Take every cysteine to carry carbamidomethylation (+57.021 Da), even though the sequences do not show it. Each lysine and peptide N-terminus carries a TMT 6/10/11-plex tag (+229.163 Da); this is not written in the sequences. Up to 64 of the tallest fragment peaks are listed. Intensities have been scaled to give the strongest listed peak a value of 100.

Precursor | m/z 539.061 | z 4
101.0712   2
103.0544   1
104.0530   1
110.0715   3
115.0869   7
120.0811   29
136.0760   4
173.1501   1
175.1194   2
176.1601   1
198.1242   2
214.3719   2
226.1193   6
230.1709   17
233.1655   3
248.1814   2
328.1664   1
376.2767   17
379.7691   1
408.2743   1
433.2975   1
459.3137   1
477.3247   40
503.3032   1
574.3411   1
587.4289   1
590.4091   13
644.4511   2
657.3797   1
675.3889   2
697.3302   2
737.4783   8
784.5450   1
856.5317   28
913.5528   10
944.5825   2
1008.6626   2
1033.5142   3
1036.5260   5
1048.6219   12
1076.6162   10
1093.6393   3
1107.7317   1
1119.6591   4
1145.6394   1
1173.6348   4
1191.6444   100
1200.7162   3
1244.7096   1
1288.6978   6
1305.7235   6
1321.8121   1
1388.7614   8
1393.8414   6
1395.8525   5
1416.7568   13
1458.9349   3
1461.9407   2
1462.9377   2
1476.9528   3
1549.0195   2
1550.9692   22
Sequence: KGPDGYDPQFITK
Confidence in the match: 0.99
Chemical formula: C91[13C]12H160N19[15N]3O27
Monoisotopic mass: 2152.2137 Da
Share of listed intensity explained: 75%
Cleavages seen: 11 of 12
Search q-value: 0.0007
Observed mass: 2152.215 Da
Stretches of unproven order: P3-D4
Peak labels:
* 101.07 = imm. Q
* 120.08 = imm. F
* 136.08 = imm. Y
* 198.12 = int. PQ-CO
* 226.12 = int. PQ
* 230.17 = cleaved tag
* 376.28 = y1
* 459.31 = y2-H2O
* 477.32 = y2
* 587.43 = b1
* 590.41 = y3
* 644.45 = b2
* 737.48 = y4
* 856.53 = b4
* 913.55 = b5
* 944.58 = y6-H2O
* 1048.62 = a6
* 1076.62 = b6
* 1173.63 = b7-H2O
* 1191.64 = b7
* 1288.70 = b8
* 1388.76 = a9
* 1416.76 = b9

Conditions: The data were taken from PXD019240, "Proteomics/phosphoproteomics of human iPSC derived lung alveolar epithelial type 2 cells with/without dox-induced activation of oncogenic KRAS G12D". The specimen is from Homo sapiens. Recorded for this sample: strain: iPSC line with NKX2-1 GFP and SFTPC tdTomato reporters; material: iPSC-derived alveolar epithelial type 2 cells; genotype: doxycycline-inducible KRAS G12D in AAVS1; extract: whole proteome; tmt mix: doxycycline vs vehicle. The digest was prepared with trypsin. MS instrument: Q Exactive HF-X. Charge deconvolution was applied to those fragments whose charge was readable.